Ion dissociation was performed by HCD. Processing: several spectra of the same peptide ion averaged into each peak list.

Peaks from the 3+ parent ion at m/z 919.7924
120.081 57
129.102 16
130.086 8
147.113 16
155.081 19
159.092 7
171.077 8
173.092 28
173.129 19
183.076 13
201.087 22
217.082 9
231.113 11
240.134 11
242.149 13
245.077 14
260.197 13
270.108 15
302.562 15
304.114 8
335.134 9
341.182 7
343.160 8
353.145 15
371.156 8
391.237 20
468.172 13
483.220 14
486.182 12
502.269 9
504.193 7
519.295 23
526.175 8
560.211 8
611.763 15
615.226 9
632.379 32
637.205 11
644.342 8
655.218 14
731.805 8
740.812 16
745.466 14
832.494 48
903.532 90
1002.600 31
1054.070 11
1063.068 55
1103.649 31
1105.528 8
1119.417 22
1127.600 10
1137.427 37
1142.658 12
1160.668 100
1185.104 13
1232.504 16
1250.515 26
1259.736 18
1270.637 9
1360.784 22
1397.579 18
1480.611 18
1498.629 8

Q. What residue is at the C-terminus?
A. Lysine, K.

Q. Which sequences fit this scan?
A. EASTDEPGVNDLFTVGTVASILQMLK with a sodium ion in place of a proton (+21.982 Da) (unlocalised)
Est. probability: 99%

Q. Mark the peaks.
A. 1160.67 y11, 903.53 y8, 120.08 Imm-F, 1063.07 y20²⁺, 832.49 y7, 1137.43 b11, 632.38 y5, 1002.60 y9, 1103.65 y10, 173.09 a2, 1250.52 b12, 519.30 y4, 1360.78 y13, 1119.42 b11-H2O, 201.09 b2, 391.24 y3, 155.08 PG internal, 1480.61 b14-H2O, 1397.58 b13, 1259.74 y12, 147.11 y1, 129.10 y1-H2O, 1232.50 b12-H2O, 270.11 b3-H2O, 245.08 DE internal, 745.47 y6, 183.08 b2-H2O, 260.20 y2, 1185.10 y22²⁺, 242.15 LQ internal, 486.18 b5-H2O, 1142.66 y11-H2O, 1054.07 y20-H2O²⁺, 1127.60 y21²⁺, 217.08 TD internal, 615.23 b6-H2O, 502.27 y4-NH3, 1270.64 y24-NH3²⁺, 304.11 STD internal, 371.16 b4-H2O, 130.09 y1-NH3, 1498.63 b14, 504.19 b5

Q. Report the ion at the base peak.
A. m/z: 1160.668 | Ion: y11 | Description: the last 11 residues (GTVASILQMLK), charge 1+

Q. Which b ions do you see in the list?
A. b2, b5, b11, b12, b13 and b14.

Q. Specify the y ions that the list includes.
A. y1, y2, y3, y4, y5, y6, y7, y8, y9, y10, y11, y12, y13, y20, y21 and y22.

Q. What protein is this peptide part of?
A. Lon protease (lon, P0A9M0), residues 57 to 82.